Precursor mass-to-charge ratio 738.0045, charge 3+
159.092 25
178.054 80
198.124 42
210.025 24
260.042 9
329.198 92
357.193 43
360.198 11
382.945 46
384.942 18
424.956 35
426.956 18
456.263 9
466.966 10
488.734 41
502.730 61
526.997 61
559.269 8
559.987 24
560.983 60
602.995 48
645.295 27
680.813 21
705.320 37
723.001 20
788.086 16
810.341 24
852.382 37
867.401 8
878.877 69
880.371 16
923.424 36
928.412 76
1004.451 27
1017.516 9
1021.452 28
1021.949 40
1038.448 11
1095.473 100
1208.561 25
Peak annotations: y10 (1095.473) | a2 (329.198) | y16^2+ (928.412) | y15^2+ (878.877) | b7^2+ (502.730) | b2 (357.193) | y17^2+ isotope (1021.949) | y7 (852.382) | y6 (705.320) | y8 (923.424) | y17^2+ (1021.452) | b7 (1004.451) | b10^2+ (645.295) | Imm-W (159.092) | y11 (1208.561) | y14^2+ (810.341) | b11^2+ (680.813) | y9 (1038.448) | y3 (360.198) | b3 (456.263) | b8^2+ (559.269) | b6 (867.401)
Proposed sequence: [Carbamidomethyl]-IWVHNC[Carbamidomethyl]HIGDAFSEEANR [75%]; other [25%]
Neutral mass: 2210.992 Da

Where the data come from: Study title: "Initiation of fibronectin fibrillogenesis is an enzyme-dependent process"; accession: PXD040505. The material is from Homo sapiens. The protein sample was treated with trypsin for digestion. Spectra were acquired by HCD fragmentation.